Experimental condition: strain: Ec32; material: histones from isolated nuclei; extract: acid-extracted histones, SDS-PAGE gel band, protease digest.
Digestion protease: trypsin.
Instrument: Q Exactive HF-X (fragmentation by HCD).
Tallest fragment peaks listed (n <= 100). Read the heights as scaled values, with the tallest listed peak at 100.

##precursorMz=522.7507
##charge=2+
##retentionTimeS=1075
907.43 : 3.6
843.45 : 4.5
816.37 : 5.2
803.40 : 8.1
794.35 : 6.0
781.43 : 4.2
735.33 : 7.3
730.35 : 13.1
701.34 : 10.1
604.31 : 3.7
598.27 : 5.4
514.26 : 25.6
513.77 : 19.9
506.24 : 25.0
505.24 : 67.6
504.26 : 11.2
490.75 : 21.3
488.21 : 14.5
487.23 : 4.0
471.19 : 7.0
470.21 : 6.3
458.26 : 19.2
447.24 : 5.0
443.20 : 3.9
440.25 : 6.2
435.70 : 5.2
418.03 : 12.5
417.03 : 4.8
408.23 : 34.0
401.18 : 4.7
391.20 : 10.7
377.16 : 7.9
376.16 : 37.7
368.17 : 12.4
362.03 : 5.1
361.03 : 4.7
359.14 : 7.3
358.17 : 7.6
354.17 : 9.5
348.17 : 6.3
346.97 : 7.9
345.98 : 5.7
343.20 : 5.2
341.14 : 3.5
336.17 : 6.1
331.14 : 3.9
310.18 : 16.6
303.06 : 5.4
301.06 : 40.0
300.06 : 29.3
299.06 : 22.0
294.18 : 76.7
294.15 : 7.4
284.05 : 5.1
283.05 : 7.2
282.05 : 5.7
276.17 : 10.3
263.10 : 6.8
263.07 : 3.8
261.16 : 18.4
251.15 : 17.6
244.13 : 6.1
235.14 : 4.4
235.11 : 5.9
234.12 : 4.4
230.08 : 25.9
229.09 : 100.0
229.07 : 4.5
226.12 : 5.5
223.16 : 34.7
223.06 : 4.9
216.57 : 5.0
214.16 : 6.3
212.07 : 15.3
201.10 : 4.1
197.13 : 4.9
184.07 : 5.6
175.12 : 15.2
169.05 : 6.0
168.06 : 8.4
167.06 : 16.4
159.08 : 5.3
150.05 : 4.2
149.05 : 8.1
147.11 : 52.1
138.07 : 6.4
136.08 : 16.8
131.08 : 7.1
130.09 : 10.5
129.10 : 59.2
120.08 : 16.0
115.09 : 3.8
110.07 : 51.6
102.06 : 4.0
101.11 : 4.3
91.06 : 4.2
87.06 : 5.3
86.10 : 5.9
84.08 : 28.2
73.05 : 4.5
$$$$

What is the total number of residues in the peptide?
The peptide is 8 residues long.

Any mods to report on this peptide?
Yes, namely oxidation on M3.

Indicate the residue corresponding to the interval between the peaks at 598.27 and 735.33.
Measured gap 137.06 versus residue mass 137.06: a match to histidine (H).

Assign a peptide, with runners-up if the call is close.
{"HIM(ox)EAHYK": "99%"}

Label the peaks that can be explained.
84.08: imm K-NH3, 86.10: imm L/I, 101.11: imm K, 102.06: imm E, 110.07: imm H, 129.10: y1-H2O, 130.09: y1-NH3, 136.08: imm Y, 147.11: y1, 223.16: a2, 251.15: b2, 310.18: y2, 368.17: b6++, 447.24: y3, 490.75: precursor-CH4SO++, 598.27: b5, 730.35: y6-CH4SO, 735.33: b6, 794.35: y6, 907.43: y7

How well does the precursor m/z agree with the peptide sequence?
The error is +1.0 ppm, given a calculated m/z of 522.7502.